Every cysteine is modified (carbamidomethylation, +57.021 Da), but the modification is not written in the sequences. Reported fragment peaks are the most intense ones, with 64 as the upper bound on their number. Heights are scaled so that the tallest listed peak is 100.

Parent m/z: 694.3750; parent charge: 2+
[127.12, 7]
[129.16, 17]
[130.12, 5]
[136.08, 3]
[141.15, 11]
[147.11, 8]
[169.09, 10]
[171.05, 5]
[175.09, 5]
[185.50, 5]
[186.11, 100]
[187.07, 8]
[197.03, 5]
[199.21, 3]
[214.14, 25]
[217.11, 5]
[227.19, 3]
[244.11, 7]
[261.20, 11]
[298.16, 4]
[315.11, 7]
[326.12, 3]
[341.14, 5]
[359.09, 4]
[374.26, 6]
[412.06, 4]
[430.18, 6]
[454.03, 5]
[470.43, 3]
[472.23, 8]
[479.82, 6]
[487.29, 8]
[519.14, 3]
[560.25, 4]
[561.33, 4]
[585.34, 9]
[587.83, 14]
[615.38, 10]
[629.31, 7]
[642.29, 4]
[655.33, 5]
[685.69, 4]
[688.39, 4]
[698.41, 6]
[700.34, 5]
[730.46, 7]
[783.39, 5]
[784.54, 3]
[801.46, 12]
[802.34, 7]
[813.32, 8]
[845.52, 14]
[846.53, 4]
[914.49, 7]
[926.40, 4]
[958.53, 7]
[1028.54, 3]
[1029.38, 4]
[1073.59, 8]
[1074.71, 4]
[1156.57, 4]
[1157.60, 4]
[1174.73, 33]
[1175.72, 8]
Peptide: NVTDIDDKILNK
How sure: firm, 99%
Modified residues: none
Chemical formula: C59H102N16O22
Calculated mass: 1386.7355 Da
Error: -0.0 ppm
Explained intensity: 60%
Backbone bonds with an ion: 10 of 11
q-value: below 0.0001
Neutral mass: 1386.735 Da
Order not fixed by the main ion series: N1-V2
Peak identities: y1-H2O (129.16), y1 (147.11), a2 (186.11), b2-NH3 (197.03), b2 (214.14), y2-NH3 (244.11), y2 (261.20), b3-NH3 (298.16), b3 (315.11), y3 (374.26), b4 (430.18), y8++ (479.82), y4 (487.29), y10++ (587.83), y5 (615.38), y6 (730.46), y7 (845.52), y7 isotope (846.53), y8 (958.53), y9 (1073.59), y9 isotope (1074.71), y10-H2O (1156.57), y10 (1174.73), y10 isotope (1175.72)

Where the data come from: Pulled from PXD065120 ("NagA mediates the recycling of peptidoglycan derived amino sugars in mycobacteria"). The biological material was derived from Mycolicibacterium smegmatis. Conditions of this sample: material: whole cells; medium: Middlebrook 7H9; time: mid-exponential phase (OD600 0.8); genotype: nagA deletion mutant. Cleavage enzyme: trypsin. The instrument was Orbitrap Fusion. Fragment m/z values are accurate only to about 0.5.